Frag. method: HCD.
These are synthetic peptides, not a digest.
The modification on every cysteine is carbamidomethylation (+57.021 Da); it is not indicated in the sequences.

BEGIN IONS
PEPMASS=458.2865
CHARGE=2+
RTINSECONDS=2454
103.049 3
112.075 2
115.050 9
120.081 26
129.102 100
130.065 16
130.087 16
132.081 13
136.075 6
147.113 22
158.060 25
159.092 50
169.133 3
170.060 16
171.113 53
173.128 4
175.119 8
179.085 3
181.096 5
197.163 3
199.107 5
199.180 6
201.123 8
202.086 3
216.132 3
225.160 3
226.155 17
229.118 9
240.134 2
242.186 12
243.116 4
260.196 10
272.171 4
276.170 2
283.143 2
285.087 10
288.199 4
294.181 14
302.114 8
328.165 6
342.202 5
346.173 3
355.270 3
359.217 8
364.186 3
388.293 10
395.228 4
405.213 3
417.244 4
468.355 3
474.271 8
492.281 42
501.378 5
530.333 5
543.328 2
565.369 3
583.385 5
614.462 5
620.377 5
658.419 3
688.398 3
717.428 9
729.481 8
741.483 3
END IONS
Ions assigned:
129.10  y1-H2O
130.09  y1-NH3
147.11  y1
159.09  imm. W
242.19  y2-H2O
260.20  y2
302.11  b2
342.20  internal DLI
355.27  internal LIK
388.29  y3
468.36  internal LIKL
501.38  y4
614.46  y5
729.48  y6
Matches: {"WDLIKLK": "99%"}
Modified residues: none | Precursor error: -0.5 ppm | Bonds covered: 6 of 6 | Precursor neutral mass: 914.558 Da | Residues the ladder does not order: none